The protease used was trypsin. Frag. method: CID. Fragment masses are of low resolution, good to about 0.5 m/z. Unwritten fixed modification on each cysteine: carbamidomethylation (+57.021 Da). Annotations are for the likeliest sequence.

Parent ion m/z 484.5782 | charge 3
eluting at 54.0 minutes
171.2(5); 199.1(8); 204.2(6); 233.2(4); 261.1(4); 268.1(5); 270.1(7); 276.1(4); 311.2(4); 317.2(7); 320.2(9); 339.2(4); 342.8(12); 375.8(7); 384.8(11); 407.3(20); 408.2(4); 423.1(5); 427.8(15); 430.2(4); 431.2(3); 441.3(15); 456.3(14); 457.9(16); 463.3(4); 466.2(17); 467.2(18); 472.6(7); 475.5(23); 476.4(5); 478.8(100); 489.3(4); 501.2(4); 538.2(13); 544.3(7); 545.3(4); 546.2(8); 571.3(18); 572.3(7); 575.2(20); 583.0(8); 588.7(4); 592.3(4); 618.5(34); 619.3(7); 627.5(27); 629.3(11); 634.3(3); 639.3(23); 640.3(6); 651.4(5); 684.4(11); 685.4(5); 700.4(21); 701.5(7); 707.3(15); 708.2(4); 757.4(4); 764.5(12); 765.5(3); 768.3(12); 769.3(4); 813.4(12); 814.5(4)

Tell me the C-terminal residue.
R (arginine).

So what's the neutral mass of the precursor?
Result 1450.713 Da; calc: (m/z − 1.00728) × 3.

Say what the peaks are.
  276.1 y2 +TR
  423.1 y3 +M[Oxidation]
  538.2 y4 +D
  639.3 y5 +T
  320.2 y5(2+)
  768.3 y6 +E
  384.8 y6(2+)
  441.3 y7(2+) +I
  627.5 y11(2+)
  199.1 b2 +VV
  270.1 b3 +A
  571.3 b6 +PGF
  684.4 b7 +I
  342.8 b7(2+)
  813.4 b8 +E
  407.3 b8(2+)
  457.9 b9(2+) +T
  618.5 y11-H2O(2+)
  171.2 a2
  478.8 prec-H2O(3+)
  572.3 b6 iso1
  640.3 y5 iso1
  685.4 b7 iso1
  769.3 y6 iso1
  814.5 b8 iso1

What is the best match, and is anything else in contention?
{"VVAPGFIETDM[Oxidation]TR": "high"}

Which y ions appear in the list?
y2, y3, y4, y5, y6, y7 and y11.

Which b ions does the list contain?
b2, b3, b6, b7, b8 and b9.

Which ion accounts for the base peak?
The identity of the m/z 478.8 peak is prec-H2O(3+): the whole peptide after loss of water.